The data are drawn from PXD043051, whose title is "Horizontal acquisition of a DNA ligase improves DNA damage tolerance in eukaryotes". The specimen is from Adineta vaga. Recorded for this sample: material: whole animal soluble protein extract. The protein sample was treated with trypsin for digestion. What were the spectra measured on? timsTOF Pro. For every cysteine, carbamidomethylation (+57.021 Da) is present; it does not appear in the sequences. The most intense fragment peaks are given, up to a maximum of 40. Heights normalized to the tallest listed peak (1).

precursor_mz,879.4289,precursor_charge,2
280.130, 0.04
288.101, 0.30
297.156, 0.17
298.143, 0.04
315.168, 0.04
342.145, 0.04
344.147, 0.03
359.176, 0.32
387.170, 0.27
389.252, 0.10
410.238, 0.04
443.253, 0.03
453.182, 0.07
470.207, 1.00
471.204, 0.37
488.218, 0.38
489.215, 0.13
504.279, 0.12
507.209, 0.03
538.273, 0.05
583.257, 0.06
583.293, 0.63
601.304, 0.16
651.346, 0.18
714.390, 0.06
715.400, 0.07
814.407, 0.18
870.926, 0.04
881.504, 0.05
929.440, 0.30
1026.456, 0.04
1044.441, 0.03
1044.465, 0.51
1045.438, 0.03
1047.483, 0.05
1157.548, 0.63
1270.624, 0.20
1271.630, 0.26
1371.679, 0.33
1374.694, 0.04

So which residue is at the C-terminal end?
Arginine, written R.

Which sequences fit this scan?
[Acetyl]-M[Oxidation]NIAILDDYFDTIR
Posterior probability: 0.99

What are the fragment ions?
LDD internal: 344.147
y3: 389.252
b4-H2O: 470.207
b4: 488.218
y4: 504.279
LDDY internal: 507.209
b5-H2O: 583.293
b5: 601.304
y5: 651.346
b6: 714.390
y6: 814.407
y7: 929.440
y8-H2O: 1026.456
y8: 1044.465
y9: 1157.548
y10: 1270.624
y10 M+1: 1271.630

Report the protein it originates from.
3-phosphoglycerate dehydrogenase (EDS130_LOCUS34635, A0A815IZZ3, Adineta ricciae), residues 1 to 14 (shared; other genes: 1).

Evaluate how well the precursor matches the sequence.
The error is +5.2 ppm, given a calculated m/z of 879.4244.

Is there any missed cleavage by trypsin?
Zero missed sites.

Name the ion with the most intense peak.
At m/z 470.207: b4-H2O, corresponding to the first 4 residues (MNIA), charge 1+ after loss of water.